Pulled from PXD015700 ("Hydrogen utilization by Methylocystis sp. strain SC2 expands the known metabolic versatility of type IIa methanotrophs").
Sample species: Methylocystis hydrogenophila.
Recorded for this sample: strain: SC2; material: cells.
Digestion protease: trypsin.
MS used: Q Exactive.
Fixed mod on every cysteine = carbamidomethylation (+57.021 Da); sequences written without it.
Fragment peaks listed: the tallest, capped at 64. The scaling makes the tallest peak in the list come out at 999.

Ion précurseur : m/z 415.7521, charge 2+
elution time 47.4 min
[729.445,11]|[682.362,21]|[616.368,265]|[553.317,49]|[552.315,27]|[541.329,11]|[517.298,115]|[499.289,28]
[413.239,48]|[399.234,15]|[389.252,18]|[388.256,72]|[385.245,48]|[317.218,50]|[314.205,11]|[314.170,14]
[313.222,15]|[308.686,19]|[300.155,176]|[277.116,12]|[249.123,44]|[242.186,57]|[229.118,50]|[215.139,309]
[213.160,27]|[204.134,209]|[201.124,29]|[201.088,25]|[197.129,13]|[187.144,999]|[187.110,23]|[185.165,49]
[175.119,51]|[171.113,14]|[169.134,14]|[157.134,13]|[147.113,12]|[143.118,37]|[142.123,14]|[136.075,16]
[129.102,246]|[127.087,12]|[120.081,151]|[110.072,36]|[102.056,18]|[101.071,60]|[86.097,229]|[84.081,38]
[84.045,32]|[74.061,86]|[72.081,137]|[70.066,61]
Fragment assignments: 72.081 [V immonium], 74.061 [a1], 84.045 [E-H2O immonium], 84.081 [K-NH3 immonium], 86.097 [L/I immonium], 102.056 [E immonium], 185.165 [LV-CO internal], 187.110 [y2-NH3], 187.144 [a2], 197.129 [b2-H2O], 201.088 [EA internal], 201.124 [VE-CO internal], 204.134 [y2], 213.160 [LV internal], 215.139 [b2], 229.118 [VE internal], 242.186 [LK internal], 300.155 [VEA internal], 308.686 [y6(2+)], 313.222 [ALK internal], 314.170 [EAL internal], 314.205 [b3], 317.218 [y3], 388.256 [y4], 413.239 [LVEA internal], 499.289 [y5-H2O], 517.298 [y5], 616.368 [y6], 729.445 [y7]
Interpretation: TLVEALKG (confidence 0.99)
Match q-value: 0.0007; Protein match: Succinate--CoA ligase [ADP-forming] subunit alpha (sucD, A0ABX6EH65); Location: 287-294; Order not fixed by the main ion series: K7-G8